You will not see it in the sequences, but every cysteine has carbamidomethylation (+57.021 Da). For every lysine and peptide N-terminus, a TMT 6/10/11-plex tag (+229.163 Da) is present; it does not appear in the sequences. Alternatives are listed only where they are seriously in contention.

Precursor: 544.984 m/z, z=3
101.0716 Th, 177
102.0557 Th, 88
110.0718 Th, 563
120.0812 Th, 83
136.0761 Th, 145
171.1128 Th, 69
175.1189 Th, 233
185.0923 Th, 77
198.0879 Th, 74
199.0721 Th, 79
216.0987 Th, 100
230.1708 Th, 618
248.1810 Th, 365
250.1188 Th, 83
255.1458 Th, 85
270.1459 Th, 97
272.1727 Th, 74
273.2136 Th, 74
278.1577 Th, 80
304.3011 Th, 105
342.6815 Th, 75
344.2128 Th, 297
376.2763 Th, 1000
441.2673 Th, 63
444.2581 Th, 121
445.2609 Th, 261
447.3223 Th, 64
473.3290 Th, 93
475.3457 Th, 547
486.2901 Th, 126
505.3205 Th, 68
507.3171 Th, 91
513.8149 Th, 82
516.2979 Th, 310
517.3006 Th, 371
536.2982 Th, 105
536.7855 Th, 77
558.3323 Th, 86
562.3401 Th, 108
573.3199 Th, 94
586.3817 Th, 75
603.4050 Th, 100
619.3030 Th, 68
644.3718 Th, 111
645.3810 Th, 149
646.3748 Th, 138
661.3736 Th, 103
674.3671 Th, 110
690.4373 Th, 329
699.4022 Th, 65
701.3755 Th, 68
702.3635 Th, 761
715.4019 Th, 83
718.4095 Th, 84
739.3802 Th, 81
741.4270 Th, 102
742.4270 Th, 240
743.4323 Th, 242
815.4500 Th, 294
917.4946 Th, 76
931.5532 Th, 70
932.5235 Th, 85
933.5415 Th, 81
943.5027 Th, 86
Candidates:
  QQSELQSQVK	confident, 99%
Molecular formula: C64[13C]8H123N17[15N]2O23
Share of listed intensity explained: 40%
Bonds covered: 8 of 9
From protein: Lasp-2 (Nebl, A6JM82)
Species: Rattus norvegicus
Peak annotations:
376.2763: y1 +K
475.3457: y2 +V
603.4050: y3 +Q
690.4373: y4 +S
486.2901: b2 +QQ
573.3199: b3 +S
702.3635: b4 +E
815.4500: b5 +L
943.5027: b6 +Q
586.3817: y3-NH3
674.3671: a4
101.0716: Q immonium
102.0557: E immonium
230.1708: tag ion

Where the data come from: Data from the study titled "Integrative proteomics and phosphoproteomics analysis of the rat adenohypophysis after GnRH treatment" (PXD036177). Sample: Rattus norvegicus. Sample conditions: material: adenohypophysis; multiplexed conditions: negative control and GnRH (gonadorelin) treated. Digestion was done with trypsin. For these measurements the instrument was Q Exactive HF and fragmentation was done by HCD.